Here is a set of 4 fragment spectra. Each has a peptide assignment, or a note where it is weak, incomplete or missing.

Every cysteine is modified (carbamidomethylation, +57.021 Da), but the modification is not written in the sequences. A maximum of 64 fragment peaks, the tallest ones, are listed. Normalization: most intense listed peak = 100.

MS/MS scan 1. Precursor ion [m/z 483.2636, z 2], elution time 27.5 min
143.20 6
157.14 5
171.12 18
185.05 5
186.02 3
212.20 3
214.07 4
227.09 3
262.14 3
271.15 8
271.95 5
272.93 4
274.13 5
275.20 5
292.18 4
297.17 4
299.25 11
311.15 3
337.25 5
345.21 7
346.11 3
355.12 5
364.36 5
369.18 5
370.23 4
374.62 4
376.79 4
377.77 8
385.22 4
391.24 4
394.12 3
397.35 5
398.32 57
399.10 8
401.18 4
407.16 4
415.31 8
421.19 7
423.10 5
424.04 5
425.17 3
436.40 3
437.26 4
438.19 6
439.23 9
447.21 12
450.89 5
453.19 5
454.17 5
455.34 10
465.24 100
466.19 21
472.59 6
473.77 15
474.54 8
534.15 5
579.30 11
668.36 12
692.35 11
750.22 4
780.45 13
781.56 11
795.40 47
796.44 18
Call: WSFSIAVR (confidence 0.45)
What each peak is: 157.14 [y1-H2O] | 345.21 [y3] | 421.19 [b3] | 692.35 [b6 or y6]

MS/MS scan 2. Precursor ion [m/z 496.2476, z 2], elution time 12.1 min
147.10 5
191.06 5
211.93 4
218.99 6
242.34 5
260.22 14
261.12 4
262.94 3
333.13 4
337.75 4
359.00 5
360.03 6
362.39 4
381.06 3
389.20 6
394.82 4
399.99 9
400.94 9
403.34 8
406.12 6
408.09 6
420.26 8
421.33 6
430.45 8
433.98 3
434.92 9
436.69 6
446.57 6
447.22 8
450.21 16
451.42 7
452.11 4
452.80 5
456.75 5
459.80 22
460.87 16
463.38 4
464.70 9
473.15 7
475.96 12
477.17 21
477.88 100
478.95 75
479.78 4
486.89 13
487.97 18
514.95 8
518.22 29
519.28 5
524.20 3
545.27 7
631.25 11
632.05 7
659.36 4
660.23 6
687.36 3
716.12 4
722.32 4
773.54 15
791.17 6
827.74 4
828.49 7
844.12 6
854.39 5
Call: M[Oxidation]ANNDAVLK (confidence 0.90)
Mods: oxidation on M1 | Elemental formula: C40H70N12O15S | Precursor error: +0.2 ppm | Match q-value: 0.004 | Protein: Aminoacyl tRNA synthase complex-interacting multifunctional protein 1 (AIMP1, Q12904) | Protein's organism: Homo sapiens
What each peak is: 147.10 [y1] | 191.06 [a2] | 218.99 [b2] | 260.22 [y2] | 333.13 [b3] | 447.22 [b4] | 659.36 [y6] | 773.54 [y7] | 828.49 [b8-NH3]

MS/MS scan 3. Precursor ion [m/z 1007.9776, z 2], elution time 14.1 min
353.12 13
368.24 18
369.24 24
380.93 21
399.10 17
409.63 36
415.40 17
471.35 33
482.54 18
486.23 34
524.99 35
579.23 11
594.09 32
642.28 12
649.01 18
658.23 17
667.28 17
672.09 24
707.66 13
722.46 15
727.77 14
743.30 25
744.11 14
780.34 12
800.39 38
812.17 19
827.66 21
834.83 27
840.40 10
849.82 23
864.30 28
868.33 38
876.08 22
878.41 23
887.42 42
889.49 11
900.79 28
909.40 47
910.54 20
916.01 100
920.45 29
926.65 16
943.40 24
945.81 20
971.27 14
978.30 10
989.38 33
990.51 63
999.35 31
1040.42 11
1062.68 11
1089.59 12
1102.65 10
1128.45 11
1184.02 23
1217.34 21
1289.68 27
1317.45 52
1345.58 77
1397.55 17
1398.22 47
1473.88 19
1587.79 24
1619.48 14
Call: DPSKNQGGGLSSSGAGEGQGPK (confidence 0.90)
Mods: none | Elemental formula: C80H131N27O34 | Precursor error: +2.7 ppm | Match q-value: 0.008 | Protein: Bifunctional glutamate/proline--tRNA ligase (EPRS1, P07814) | Protein's organism: Homo sapiens
What each peak is: 486.23 [y5] | 642.28 [a6] | 743.30 [y8] | 744.11 [y8+i] | 800.39 [y9] | 887.42 [y10] | 999.35 [prec-H2O^2] | 1128.45 [b12] | 1345.58 [y16] | 1587.79 [y18]

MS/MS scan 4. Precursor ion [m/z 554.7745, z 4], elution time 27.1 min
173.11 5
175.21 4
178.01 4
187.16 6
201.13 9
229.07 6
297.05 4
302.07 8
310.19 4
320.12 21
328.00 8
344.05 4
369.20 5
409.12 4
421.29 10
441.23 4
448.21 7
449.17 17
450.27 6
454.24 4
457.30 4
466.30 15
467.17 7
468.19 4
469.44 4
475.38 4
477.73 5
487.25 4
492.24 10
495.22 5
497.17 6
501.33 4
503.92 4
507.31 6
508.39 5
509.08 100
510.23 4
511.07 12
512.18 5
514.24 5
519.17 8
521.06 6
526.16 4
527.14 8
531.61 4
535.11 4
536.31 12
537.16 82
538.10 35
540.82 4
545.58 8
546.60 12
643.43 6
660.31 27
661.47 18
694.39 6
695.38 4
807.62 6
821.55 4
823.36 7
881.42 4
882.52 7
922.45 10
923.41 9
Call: no confident match

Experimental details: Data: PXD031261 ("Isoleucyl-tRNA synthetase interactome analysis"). In terms of species, the sample is from Homo sapiens. The study maps the interactome of isoleucyl-tRNA synthetase (IARS1/IleRS) to see how it associates with the multi-synthetase complex and other proteins. Flag-tagged wild-type IleRS, a C-terminal-deleted IleRS and the UNE-I domain alone were expressed in HEK293T cells and affinity-purified for mass spectrometry. Sample details: strain: HEK293T; material: cells; extract: anti-Flag affinity purification eluate, in-gel tryptic digest. The protease used was trypsin. Instrument used: Orbitrap Fusion Lumos. Fragmentation used: CID. Expect fragment mass errors of up to 0.5 m/z.